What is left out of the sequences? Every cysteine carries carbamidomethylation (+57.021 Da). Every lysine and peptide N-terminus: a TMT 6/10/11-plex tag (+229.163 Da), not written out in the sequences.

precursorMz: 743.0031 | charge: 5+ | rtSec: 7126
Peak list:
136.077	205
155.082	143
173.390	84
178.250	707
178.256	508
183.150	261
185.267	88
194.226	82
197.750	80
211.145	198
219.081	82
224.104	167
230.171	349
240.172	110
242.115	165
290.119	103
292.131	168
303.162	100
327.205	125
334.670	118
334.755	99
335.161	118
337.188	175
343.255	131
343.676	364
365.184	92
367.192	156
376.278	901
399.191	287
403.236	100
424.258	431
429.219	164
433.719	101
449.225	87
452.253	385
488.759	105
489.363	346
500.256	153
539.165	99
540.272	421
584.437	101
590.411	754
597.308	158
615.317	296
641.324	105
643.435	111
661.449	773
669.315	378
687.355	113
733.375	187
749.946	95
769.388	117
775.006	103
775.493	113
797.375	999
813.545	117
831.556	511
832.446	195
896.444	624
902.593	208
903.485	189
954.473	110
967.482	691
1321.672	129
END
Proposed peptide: YM(+15.99)EQVAPSGPIYQAGTLSGNPLAM(+15.99)AAGLATLK
Certainty: 90%
PTMs: oxidation on M2 and oxidation on M24
Elemental formula: C159[13C]8H270N38[15N]2O50S2
Monoisotopic mass: 3709.9465 Da
Share of listed intensity explained: 66%
Bonds covered: 11 of 31
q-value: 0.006
From protein: Glutamate-1-semialdehyde 2,1-aminomutase (hemL, B8G2L6)
Protein positions: 286-317
Taxon: Desulfitobacterium hafniense
Order taken from the database: Y1-M2, P7-A25, G27-L28
Fragment ions: y1 376.278, y2 489.363, y3 590.411, y4 661.449, y6 831.556, y7 902.593, b2 540.272, b3 669.315, b4 797.375, b5 896.444, b6 967.482, y4-H2O 643.435, y6-H2O 813.545, b4-CH4SO 733.375, b5-CH4SO 832.446, b6-CH4SO 903.485, a3 641.324, GP internal 155.082, PI-CO internal 183.150, PI internal 211.145, AM(+15.99) internal 219.081, PSG-H2O internal 224.104, PSG internal 242.115, AM(+15.99)A internal 290.119, YQ internal 292.131, PLAM(+15.99) internal 429.219, PSGPI internal 452.253, PLAM(+15.99)A internal 500.256, PSGPIY internal 615.317, imm. Y 136.077, whole tag 230.171

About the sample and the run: The sample under study is from Desulfitobacterium hafniense DCB-2. Proteolysis: trypsin. The mass spectrometer used was Orbitrap Fusion Lumos, with HCD as the fragmentation method.